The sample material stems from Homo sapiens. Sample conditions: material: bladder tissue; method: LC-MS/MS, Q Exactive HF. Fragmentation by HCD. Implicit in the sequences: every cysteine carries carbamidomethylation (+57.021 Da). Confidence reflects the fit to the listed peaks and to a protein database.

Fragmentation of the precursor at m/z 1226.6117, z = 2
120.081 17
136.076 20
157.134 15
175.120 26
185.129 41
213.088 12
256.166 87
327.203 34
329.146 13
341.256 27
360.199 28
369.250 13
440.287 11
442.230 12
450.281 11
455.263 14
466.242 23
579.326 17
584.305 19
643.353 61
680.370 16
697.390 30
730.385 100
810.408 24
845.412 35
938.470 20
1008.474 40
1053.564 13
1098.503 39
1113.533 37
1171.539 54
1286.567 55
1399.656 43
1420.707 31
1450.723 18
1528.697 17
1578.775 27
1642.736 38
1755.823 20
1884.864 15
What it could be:
#1 IAAIAQELNELDYYDSPSVNAR [90%]
PTMs: none | Formula: C107H166N28O38 | Calculated monoisotopic mass: 2451.1918 Da | Error: +7.0 ppm | From protein: Alpha-actinin-1 (ACTN1, P12814) | Residues: 454-475 | Protein's organism: Homo sapiens | Precursor neutral mass: 2451.209 Da
Explained peaks: 175.12: y1 | 360.20: y3 | 643.35: y6 | 730.39: y7 | 845.41: y8 | 1008.47: y9 | 1171.54: y10 | 1286.57: y11 | 1399.66: y12 | 1528.70: y13 | 1642.74: y14 | 1755.82: y15 | 1884.86: y16 | 185.13: b2 | 256.17: b3 | 369.25: b4 | 440.29: b5 | 697.39: b7 | 1053.56: b10 | 157.13: a2 | 341.26: a4 | 327.20: internal AAIA | 329.15: internal AQE | 442.23: internal IAQE | 136.08: immonium Y